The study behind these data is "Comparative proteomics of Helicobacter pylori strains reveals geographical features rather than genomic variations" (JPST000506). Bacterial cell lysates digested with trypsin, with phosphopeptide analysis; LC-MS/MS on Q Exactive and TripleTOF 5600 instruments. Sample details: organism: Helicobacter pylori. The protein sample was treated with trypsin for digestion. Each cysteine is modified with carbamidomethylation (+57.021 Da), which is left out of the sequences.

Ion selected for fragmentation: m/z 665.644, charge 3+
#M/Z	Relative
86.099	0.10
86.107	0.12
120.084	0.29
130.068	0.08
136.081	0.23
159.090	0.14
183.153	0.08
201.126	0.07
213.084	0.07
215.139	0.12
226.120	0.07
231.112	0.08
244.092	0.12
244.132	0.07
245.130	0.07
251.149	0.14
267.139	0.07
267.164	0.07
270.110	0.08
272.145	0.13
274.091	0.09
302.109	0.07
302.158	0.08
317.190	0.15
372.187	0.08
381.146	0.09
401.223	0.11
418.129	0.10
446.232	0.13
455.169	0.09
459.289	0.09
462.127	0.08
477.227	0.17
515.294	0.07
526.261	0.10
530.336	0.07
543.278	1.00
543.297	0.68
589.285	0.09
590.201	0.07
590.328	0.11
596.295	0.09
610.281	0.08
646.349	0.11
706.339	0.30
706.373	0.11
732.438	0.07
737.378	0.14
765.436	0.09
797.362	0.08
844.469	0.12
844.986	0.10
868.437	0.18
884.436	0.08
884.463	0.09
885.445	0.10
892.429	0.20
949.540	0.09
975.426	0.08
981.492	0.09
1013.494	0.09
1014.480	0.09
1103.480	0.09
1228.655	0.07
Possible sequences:
* LGLMVCWDQWYPEAAR - strong, 90%
Modifications: only the fixed ones | Intensity explained: 26% | Cleavages seen: 6 of 15 | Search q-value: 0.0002 | Measured neutral mass: 1993.910 Da | Order taken from the database: L1-D8, A14-R16
Fragment annotation: 86.099 = imm. L/I, 159.090 = imm. W, 272.145 = y(5)(2+), 317.190 = y(3), 446.232 = y(4), 526.261 = y(5)-NH3, 543.297 = y(5), 706.339 = y(6), 892.429 = y(7), 975.426 = b(8), 1103.480 = b(9)